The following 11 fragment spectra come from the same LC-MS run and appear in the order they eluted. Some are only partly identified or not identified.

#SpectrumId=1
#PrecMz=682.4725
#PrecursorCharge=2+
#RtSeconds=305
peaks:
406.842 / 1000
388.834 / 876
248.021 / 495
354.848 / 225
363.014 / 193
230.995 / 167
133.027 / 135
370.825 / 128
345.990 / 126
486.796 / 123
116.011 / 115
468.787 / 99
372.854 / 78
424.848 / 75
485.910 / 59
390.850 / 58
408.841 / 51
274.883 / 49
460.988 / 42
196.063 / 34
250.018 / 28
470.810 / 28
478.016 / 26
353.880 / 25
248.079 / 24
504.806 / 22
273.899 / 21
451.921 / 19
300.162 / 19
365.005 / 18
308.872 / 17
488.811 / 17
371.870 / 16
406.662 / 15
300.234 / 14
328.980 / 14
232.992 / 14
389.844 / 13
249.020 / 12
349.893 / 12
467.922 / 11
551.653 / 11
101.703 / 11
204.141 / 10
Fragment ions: nothing assigned
Sequences that fit: not identified

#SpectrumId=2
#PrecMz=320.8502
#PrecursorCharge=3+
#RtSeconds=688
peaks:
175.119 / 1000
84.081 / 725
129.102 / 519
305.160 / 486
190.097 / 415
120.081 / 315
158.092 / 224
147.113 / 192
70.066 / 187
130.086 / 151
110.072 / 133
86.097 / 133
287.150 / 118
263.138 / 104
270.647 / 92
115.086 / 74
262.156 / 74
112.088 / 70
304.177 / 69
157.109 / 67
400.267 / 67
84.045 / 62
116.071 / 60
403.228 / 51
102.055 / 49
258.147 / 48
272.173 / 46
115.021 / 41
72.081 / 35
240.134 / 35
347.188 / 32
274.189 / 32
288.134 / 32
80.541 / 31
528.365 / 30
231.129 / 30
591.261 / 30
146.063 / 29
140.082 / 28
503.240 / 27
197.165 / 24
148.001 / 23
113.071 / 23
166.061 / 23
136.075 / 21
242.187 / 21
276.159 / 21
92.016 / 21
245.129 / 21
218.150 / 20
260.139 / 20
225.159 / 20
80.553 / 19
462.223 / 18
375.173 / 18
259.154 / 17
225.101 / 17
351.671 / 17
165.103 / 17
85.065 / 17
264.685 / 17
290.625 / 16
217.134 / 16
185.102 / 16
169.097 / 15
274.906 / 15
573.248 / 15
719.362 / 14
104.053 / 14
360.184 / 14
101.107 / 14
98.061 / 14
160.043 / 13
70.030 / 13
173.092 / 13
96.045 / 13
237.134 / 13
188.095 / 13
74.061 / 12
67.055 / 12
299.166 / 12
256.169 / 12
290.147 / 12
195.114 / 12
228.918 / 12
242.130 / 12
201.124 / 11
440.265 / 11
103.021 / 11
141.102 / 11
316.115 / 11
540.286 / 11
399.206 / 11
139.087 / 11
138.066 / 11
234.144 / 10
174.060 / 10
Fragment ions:
| m/z | ion |
|---|---|
| 74.061 | y1²⁺ |
| 84.045 | imm. E-H2O |
| 84.081 | imm. K-NH3 |
| 86.097 | imm. L/I |
| 101.107 | a1 |
| 102.055 | imm. E |
| 129.102 | y1-H2O |
| 130.086 | y1-NH3 |
| 147.113 | y1 |
| 225.159 | b2-NH3 |
| 242.187 | b2 |
| 258.147 | y2-H2O |
| 276.159 | y2 |
| 299.166 | b5-NH3²⁺ |
| 347.188 | y3 |
| 351.671 | y6-NH3²⁺ |
| 360.184 | y6²⁺ |
| 399.206 | b7-NH3²⁺ |
| 462.223 | y4 |
| 573.248 | y5-H2O |
| 591.261 | y5 |
| 719.362 | y6 |
Sequences that fit:
#1 KLKEDAEK: 90%
Modified residues: none; Calculated mass: 959.5288 Da; Mass error: +0.0 ppm; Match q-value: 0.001; Protein: Guanine nucleotide-binding protein G(t) subunit alpha-1 (Gnat1, P20612)

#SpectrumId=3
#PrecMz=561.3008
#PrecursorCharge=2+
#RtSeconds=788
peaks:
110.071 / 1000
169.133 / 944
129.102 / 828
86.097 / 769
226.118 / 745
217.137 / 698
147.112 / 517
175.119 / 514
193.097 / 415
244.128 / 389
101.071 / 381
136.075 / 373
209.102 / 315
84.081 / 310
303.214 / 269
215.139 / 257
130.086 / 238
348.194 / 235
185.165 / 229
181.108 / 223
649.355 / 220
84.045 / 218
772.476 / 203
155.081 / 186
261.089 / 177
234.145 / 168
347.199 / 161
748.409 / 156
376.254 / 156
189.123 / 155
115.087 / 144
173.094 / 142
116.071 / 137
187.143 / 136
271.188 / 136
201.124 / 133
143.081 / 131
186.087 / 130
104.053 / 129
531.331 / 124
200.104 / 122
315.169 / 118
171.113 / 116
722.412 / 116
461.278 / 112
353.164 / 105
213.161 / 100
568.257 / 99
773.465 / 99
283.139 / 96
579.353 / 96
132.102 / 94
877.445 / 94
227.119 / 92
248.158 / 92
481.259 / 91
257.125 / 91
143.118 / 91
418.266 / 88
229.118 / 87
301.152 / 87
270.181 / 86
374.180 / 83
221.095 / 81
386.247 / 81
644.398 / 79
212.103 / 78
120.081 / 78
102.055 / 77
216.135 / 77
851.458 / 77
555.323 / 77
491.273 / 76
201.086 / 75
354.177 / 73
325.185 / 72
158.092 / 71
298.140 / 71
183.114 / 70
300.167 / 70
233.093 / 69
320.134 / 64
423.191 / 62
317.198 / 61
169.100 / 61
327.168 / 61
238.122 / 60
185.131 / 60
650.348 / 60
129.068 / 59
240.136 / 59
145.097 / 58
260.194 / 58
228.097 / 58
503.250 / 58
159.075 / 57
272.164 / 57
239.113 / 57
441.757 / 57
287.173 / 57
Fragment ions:
| m/z | ion |
|---|---|
| 84.045 | imm. E-H2O |
| 84.081 | imm. K-NH3 |
| 86.097 | imm. L/I |
| 102.055 | imm. E |
| 104.053 | imm. M |
| 129.102 | y1-H2O |
| 130.086 | y1-NH3 |
| 147.112 | y1 |
| 217.137 | a2 |
| 227.119 | b2-H2O |
| 248.158 | y2 |
| 325.185 | y6²⁺ |
| 374.180 | b3 |
| 376.254 | y3 |
| 491.273 | y4 |
| 649.355 | y6 |
| 748.409 | y7 |
Sequences that fit:
#1 LMEVSADKTK: 45%

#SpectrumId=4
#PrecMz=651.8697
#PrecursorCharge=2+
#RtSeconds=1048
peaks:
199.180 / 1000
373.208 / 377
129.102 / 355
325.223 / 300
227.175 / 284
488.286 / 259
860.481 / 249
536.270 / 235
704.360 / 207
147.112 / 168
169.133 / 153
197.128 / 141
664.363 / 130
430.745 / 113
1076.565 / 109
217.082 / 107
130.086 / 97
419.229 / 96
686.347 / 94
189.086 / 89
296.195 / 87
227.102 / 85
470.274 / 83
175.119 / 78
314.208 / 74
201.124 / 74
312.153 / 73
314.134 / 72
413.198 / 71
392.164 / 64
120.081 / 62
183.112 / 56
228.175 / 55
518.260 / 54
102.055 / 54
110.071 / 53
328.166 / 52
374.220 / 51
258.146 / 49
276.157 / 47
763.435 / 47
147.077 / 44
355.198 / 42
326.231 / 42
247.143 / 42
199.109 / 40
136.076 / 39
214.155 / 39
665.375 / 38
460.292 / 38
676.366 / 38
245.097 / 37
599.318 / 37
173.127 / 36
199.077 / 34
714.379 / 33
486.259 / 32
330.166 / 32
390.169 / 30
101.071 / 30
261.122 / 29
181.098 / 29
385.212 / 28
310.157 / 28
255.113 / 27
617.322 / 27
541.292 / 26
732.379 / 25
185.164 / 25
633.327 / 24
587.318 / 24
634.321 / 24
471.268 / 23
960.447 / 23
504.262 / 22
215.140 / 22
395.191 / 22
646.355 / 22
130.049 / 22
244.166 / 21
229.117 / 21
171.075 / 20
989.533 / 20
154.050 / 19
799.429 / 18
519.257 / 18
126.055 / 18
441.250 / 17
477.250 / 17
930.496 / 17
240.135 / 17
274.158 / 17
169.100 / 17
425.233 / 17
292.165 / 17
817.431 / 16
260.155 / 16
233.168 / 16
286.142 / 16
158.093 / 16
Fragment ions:
| m/z | ion |
|---|---|
| 102.055 | imm. E |
| 129.102 | y1-H2O |
| 130.086 | y1-NH3 |
| 136.076 | imm. Y |
| 147.112 | y1 |
| 169.133 | PV-CO internal |
| 173.127 | IS-CO internal |
| 183.112 | IS-H2O internal |
| 189.086 | SE-CO internal |
| 197.128 | PV internal |
| 199.109 | EP-CO internal |
| 199.180 | a2 |
| 201.124 | IS internal |
| 217.082 | SE internal |
| 227.102 | EP internal |
| 227.175 | b2 |
| 258.146 | y2-H2O |
| 261.122 | YP internal |
| 276.157 | y2 |
| 292.165 | KY internal |
| 296.195 | b3-H2O |
| 312.153 | ISE-H2O internal |
| 314.134 | SEP internal |
| 314.208 | b3 |
| 325.223 | PVK internal |
| 330.166 | ISE internal |
| 355.198 | y3-H2O |
| 373.208 | y3 |
| 390.169 | YPE internal |
| 425.233 | b4-H2O |
| 430.745 | y7²⁺ |
| 486.259 | y8-H2O²⁺ |
| 488.286 | PVKY internal |
| 518.260 | y4-H2O |
| 536.270 | y4 |
| 646.355 | y5-H2O |
| 664.363 | y5 |
| 714.379 | PVKYPE internal |
| 763.435 | y6 |
| 860.481 | y7 |
| 989.533 | y8 |
| 1076.565 | y9 |
Sequences that fit:
#1 IISEPVKYPEK: 99%
Modified residues: none; Calculated mass: 1301.7231 Da; Mass error: +1.3 ppm; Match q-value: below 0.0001; Protein: Rhodopsin kinase GRK1 (Grk1, Q9WVL4)

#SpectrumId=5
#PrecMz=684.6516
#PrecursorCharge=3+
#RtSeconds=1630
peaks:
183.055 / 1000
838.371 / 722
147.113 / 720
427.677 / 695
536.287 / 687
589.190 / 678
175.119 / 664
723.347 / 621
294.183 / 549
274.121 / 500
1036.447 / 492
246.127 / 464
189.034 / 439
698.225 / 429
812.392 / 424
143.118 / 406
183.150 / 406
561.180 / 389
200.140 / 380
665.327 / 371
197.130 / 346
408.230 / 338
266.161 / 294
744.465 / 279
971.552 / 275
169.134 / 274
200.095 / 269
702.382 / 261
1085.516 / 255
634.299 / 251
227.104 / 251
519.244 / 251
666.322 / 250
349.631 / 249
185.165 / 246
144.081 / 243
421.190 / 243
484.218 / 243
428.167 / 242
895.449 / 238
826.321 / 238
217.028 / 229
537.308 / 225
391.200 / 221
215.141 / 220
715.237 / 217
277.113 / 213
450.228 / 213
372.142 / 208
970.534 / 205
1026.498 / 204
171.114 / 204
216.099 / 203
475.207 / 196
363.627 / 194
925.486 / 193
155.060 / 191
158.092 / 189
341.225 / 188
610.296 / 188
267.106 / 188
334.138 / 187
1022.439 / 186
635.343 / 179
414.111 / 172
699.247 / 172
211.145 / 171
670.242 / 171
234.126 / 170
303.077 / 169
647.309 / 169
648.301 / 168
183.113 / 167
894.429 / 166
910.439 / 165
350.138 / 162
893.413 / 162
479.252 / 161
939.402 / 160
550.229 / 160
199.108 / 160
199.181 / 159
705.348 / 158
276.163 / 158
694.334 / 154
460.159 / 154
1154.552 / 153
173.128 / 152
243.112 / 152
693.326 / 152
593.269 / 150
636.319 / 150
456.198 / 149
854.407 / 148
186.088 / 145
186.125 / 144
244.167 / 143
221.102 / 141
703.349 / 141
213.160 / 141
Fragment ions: nothing assigned
Sequences that fit: no confident match

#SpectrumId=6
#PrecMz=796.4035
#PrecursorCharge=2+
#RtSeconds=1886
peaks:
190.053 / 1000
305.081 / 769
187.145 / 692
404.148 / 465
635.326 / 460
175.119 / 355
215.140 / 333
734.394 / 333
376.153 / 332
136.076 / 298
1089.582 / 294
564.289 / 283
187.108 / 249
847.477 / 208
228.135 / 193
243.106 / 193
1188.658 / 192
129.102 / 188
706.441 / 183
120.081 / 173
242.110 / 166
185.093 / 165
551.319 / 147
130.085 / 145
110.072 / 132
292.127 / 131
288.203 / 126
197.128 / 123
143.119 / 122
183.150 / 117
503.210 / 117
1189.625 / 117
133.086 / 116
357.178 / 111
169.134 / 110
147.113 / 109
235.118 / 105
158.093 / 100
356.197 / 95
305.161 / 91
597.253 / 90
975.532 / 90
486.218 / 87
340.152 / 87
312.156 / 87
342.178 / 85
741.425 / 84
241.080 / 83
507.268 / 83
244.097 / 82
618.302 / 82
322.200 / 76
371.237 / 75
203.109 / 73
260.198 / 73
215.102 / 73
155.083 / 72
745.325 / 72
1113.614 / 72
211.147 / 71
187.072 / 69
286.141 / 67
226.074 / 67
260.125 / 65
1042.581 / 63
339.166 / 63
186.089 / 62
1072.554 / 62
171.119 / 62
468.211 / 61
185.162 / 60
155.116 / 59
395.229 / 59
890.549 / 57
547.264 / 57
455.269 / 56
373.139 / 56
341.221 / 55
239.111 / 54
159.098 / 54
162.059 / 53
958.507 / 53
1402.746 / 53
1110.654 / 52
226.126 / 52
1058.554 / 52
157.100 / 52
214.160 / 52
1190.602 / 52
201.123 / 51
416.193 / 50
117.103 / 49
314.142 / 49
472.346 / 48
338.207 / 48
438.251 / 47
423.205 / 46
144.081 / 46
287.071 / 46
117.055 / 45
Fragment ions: nothing assigned
Sequences that fit: none found

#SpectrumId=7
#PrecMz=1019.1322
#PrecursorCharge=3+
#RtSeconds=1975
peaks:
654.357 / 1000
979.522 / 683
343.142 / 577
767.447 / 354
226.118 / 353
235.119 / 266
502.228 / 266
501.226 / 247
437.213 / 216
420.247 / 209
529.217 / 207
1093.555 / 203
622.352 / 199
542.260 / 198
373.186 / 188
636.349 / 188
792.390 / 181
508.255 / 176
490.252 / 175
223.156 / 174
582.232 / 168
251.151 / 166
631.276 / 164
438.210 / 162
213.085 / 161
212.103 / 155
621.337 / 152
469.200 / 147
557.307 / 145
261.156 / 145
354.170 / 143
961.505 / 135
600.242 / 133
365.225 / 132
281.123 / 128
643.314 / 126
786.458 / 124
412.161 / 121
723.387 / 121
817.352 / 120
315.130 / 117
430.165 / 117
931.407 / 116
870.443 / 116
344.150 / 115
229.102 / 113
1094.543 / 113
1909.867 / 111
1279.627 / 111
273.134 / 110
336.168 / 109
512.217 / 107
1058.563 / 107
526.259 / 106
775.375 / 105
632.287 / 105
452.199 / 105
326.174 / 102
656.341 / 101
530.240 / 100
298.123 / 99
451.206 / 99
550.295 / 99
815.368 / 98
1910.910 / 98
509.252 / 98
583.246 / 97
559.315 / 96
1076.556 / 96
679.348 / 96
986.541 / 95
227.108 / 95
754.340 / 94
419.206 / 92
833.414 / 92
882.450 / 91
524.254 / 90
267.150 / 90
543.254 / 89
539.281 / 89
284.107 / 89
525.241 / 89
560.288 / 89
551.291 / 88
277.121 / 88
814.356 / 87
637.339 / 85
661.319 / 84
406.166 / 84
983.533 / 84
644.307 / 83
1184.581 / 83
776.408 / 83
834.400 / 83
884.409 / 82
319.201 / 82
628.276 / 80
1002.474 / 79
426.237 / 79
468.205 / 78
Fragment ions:
| m/z | ion |
|---|---|
| 212.103 | GPG internal |
| 315.130 | b4-H2O |
| 319.201 | y3 |
| 326.174 | PDL internal |
| 336.168 | PHT internal |
| 343.142 | PMN internal |
| 373.186 | PQF internal |
| 420.247 | y4 |
| 437.213 | PHTT internal |
| 469.200 | b6-H2O |
| 502.228 | PQFE internal |
| 508.255 | PHTTA internal |
| 557.307 | y5 |
| 600.242 | b7-H2O |
| 631.276 | PQFEE internal |
| 636.349 | y6-H2O |
| 637.339 | y6-NH3 |
| 654.357 | y6 |
| 754.340 | PMNWPQ internal |
| 767.447 | y7 |
| 817.352 | PQFEEW internal |
| 834.400 | y14-NH3²⁺ |
| 882.450 | y8 |
| 961.505 | y9-H2O |
| 979.522 | y9 |
| 1076.556 | y10-NH3 |
| 1093.555 | y10 |
| 1279.627 | y11 |
Sequences that fit:
#1 STSGPGMPMNWPQFEEWNPDLPHTTAK: 90%
Modified residues: none; Calculated mass: 3054.3640 Da; Mass error: +3.5 ppm; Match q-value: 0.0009; Protein: Protein kinase C and casein kinase substrate in neurons protein 1 (Pacsin1, Q61644)

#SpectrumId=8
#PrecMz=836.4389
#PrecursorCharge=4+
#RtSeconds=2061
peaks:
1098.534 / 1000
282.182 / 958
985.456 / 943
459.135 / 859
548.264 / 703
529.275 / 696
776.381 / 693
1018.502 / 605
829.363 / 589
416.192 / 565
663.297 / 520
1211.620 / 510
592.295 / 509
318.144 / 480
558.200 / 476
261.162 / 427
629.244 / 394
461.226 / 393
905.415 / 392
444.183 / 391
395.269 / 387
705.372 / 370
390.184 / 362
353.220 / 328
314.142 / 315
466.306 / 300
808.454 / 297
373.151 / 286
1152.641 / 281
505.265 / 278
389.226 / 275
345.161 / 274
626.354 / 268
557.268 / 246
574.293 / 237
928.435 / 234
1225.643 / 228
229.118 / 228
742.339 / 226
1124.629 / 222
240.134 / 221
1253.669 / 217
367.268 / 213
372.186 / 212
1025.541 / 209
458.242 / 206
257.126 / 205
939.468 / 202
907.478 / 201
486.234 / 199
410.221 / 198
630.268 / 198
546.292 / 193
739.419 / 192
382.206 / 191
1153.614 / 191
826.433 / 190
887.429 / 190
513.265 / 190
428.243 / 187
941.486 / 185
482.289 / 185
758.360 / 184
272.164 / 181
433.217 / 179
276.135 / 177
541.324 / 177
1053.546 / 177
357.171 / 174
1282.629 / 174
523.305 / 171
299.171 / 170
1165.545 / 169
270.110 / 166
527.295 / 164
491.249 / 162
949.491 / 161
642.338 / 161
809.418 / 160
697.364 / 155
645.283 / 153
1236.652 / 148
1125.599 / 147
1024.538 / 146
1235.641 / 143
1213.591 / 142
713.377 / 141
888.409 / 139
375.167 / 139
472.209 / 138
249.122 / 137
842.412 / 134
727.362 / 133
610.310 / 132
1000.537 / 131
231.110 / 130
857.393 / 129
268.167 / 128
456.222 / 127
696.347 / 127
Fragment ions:
| m/z | ion |
|---|---|
| 240.134 | APA internal |
| 282.182 | b3 |
| 353.220 | b4 |
| 372.186 | y3-H2O |
| 395.269 | PALI internal |
| 466.306 | b5 |
| 491.249 | y4 |
| 548.264 | y5 |
| 645.283 | y6-H2O |
| 663.297 | y6 |
| 776.381 | y7 |
| 905.415 | y8 |
| 939.468 | y16²⁺ |
| 1018.502 | y9 |
| 1053.546 | y29³⁺ |
| 1165.545 | y10 |
Sequences that fit:
#1 IAPALISSGISVVEQEKLDNLM(ox)LELDGTENK: 90%
Modified residues: oxidation on M22; Calculated mass: 3341.7276 Da; Mass error: -0.3 ppm; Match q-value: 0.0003; Protein: Gamma-enolase (Eno2, P17183)

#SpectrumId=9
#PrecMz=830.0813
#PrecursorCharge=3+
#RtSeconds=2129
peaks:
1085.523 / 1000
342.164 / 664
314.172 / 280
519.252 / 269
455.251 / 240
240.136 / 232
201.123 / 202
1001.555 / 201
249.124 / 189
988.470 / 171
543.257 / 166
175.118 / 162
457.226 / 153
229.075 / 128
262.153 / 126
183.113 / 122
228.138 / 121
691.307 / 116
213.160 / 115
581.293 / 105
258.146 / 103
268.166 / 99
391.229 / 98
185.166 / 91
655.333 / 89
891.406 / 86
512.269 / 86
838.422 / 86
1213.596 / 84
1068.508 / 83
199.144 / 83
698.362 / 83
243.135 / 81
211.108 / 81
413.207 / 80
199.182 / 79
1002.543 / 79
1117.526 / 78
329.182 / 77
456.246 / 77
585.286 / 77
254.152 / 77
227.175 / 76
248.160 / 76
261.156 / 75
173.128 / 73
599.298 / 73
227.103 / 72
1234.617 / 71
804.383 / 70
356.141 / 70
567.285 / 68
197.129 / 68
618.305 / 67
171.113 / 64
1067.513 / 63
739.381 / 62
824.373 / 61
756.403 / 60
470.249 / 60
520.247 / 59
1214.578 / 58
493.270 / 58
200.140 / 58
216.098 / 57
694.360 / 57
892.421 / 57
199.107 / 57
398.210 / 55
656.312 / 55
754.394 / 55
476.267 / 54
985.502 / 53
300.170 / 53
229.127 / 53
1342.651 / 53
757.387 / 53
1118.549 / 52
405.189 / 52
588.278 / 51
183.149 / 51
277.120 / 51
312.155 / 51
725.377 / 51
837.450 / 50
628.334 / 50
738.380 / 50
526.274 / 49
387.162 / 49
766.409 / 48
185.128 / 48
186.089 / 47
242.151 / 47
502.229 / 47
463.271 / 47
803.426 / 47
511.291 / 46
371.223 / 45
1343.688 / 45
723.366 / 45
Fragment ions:
| m/z | ion |
|---|---|
| 171.113 | LG internal |
| 173.128 | SI-CO internal |
| 175.118 | y1 |
| 183.113 | SI-H2O internal |
| 199.182 | LL-CO internal |
| 201.123 | SI internal |
| 227.175 | LL internal |
| 258.146 | EK internal |
| 262.153 | y2 |
| 314.172 | a3 |
| 342.164 | b3 |
| 455.251 | b4 |
| 502.229 | y4-NH3 |
| 512.269 | b5 |
| 519.252 | y4 |
| 543.257 | y10²⁺ |
| 581.293 | b6-H2O |
| 599.298 | b6 |
| 691.307 | y6 |
| 804.383 | y7 |
| 891.406 | y8 |
| 985.502 | b19²⁺ |
| 988.470 | y9 |
| 1067.513 | y10-H2O |
| 1068.508 | y10-NH3 |
| 1085.523 | y10 |
| 1213.596 | y11 |
| 1342.651 | y12 |
Sequences that fit:
#1 (ac)-ADLLGSILSSM(ox)EKPPSLGDQESR: 99%
Modified residues: acetylation on the N-terminus and oxidation on M11; Calculated mass: 2487.2163 Da; Mass error: +2.3 ppm; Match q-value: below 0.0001; Protein: Sperm-associated antigen 7 (Spag7, Q7TNE3)

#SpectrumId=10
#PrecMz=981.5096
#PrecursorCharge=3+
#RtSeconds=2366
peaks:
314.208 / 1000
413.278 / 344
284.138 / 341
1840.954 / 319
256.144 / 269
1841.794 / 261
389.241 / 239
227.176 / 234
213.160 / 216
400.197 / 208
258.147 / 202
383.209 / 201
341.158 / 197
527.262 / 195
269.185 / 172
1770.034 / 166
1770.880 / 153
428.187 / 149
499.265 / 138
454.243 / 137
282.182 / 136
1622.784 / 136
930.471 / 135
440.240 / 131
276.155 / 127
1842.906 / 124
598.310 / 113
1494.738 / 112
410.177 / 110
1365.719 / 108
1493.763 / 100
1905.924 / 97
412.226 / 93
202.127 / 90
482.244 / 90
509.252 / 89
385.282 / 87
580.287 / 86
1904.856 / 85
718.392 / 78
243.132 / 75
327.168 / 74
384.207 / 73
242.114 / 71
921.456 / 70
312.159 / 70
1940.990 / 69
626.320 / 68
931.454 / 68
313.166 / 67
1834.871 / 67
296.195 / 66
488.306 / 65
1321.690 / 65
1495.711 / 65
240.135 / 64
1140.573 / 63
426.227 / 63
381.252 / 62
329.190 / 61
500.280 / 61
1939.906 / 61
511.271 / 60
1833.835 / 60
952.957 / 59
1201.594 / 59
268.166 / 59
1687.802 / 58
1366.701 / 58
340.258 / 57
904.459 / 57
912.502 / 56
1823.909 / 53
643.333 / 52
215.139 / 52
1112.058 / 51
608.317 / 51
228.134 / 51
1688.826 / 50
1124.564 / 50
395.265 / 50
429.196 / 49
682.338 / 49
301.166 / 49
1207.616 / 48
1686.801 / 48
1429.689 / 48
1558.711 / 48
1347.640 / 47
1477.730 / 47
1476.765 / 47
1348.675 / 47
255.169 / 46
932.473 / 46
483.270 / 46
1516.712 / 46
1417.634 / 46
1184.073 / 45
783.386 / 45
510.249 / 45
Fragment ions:
| m/z | ion |
|---|---|
| 242.114 | SGP internal |
| 258.147 | y2-H2O |
| 276.155 | y2 |
| 296.195 | b3-H2O |
| 314.208 | b3 |
| 341.158 | GPW internal |
| 383.209 | PWV internal |
| 385.282 | a4 |
| 389.241 | y3 |
| 395.265 | b4-H2O |
| 413.278 | b4 |
| 454.243 | PWVA internal |
| 488.306 | y4 |
| 952.957 | y16²⁺ |
| 1124.564 | y9 |
| 1429.689 | y12 |
| 1493.763 | y13-CH4SO |
| 1686.801 | y14 |
| 1687.802 | y14 M+1 |
Sequences that fit:
#1 SLIVVSGPWVAFEQSAFRGEM(ox)FVLEK: 90%
Modified residues: oxidation on M21; Calculated mass: 2941.5048 Da; Mass error: +0.7 ppm; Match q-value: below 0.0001; Protein: Beta-crystallin B1 (Crybb1, Q9WVJ5)

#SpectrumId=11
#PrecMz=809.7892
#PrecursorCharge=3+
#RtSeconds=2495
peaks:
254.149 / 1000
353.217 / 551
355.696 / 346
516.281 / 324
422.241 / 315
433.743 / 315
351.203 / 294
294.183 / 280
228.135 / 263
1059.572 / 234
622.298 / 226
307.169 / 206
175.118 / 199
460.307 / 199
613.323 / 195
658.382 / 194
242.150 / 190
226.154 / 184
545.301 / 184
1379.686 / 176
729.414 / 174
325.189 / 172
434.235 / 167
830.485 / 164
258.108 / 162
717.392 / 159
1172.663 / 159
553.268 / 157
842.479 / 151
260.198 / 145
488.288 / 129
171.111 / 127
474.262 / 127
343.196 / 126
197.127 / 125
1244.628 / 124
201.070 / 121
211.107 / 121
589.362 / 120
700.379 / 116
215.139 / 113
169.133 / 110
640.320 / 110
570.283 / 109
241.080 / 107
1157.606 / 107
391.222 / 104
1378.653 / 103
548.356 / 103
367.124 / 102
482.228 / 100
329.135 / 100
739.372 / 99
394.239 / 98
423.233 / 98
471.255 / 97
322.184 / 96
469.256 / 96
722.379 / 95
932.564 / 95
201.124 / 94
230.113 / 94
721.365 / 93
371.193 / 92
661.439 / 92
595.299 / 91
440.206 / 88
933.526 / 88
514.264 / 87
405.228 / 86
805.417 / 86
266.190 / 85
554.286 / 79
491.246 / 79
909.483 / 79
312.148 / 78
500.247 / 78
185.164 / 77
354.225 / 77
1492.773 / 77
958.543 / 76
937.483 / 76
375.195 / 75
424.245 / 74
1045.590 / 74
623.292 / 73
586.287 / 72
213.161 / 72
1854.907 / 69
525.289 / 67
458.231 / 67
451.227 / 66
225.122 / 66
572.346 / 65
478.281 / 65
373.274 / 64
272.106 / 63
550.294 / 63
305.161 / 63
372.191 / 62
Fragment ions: nothing assigned
Sequences that fit: no confident match

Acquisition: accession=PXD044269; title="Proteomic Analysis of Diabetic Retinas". Sample from Mus musculus. Experimental condition: strain: C57BL/6J; material: retina; extract: global proteome (no glycan enrichment). Digestion was done with trypsin. Run on LTQ Orbitrap Velos, fragmented with HCD.